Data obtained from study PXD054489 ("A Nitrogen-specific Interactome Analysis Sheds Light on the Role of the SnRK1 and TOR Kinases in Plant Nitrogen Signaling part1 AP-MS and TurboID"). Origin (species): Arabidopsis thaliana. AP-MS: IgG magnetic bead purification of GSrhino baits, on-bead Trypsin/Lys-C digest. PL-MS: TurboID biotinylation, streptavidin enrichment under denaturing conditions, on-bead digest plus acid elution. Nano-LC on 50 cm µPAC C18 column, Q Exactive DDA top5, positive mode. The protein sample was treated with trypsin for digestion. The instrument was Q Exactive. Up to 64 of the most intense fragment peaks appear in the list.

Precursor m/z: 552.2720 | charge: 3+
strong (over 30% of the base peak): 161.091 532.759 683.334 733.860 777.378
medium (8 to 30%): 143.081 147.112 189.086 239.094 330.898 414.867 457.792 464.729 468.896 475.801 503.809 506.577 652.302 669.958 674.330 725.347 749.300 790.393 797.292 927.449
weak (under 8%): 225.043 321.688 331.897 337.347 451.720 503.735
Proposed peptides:
  TSTTTVHHAINESEK: 99%
Calculated mass: 1653.7958 Da
Cleavages seen: 7 of 14
Stretches of unproven order: T4-V6, A9-E14
Annotation: 147.112 is y1; 161.091 is a2; 189.086 is b2; 532.759 is y9 2+; 674.330 is y12-H2O 2+; 683.334 is y12 2+; 725.347 is y13-NH3 2+; 733.860 is y13 2+; 777.378 is y14 2+; 790.393 is y7; 927.449 is y8